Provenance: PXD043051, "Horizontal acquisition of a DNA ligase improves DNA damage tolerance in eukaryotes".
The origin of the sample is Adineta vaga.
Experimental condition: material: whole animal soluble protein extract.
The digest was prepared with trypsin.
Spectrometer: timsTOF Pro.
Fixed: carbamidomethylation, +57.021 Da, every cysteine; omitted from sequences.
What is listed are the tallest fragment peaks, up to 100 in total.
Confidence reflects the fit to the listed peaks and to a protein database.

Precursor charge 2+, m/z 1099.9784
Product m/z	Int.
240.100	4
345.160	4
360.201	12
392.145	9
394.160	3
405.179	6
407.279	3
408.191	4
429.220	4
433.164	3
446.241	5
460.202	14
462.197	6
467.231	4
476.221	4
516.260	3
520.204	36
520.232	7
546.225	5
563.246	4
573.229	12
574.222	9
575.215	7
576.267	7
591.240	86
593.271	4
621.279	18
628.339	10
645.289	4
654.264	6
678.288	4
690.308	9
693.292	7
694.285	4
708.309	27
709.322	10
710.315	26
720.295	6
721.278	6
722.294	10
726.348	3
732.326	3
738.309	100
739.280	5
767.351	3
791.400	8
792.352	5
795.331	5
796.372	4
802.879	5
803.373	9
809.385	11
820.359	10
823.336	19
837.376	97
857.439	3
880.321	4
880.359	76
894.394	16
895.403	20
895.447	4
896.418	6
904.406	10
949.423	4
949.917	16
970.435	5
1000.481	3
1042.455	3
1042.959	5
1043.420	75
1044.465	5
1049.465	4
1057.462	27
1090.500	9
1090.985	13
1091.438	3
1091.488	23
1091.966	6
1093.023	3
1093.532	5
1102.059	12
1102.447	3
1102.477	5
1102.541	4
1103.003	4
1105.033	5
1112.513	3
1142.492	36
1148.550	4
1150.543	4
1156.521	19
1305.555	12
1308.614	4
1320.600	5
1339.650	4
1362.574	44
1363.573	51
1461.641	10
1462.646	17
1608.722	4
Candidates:
  DFEQAFVGYVYGDSTCGQR - very strong, 99%
Modifications: only the fixed ones
Monoisotopic mass: 2197.9375 Da
Precursor error: +2.2 ppm
Intensity explained: 71%
Bond coverage: 15 of 18
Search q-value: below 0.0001
Neutral mass: 2197.942 Da
Order not fixed by the main ion series: F2-E3, G17-R19
Peak annotations: 360.20 -> y3, 392.15 -> b3, 405.18 -> FEQ internal, 446.24 -> QAFV internal, 467.23 -> FVGY internal, 520.20 -> b4, 520.23 -> y4, 563.25 -> a5, 573.23 -> b5-H2O, 591.24 -> b5, 621.28 -> y5, 708.31 -> y6, 710.32 -> a6, 720.30 -> b6-H2O, 721.28 -> b6-NH3, 738.31 -> b6, 809.39 -> a7, 820.36 -> b7-NH3, 823.34 -> y7, 837.38 -> b7, 880.36 -> y8, 894.39 -> b8, 895.40 -> y16-H2O 2+, 904.41 -> y16 2+, 1042.46 -> y18 2+, 1042.96 -> y18 2+ 13C, 1043.42 -> y9, 1057.46 -> b9, 1142.49 -> y10, 1156.52 -> b10, 1305.56 -> y11, 1362.57 -> y12, 1363.57 -> y12 13C, 1461.64 -> y13, 1462.65 -> y13 13C, 1608.72 -> y14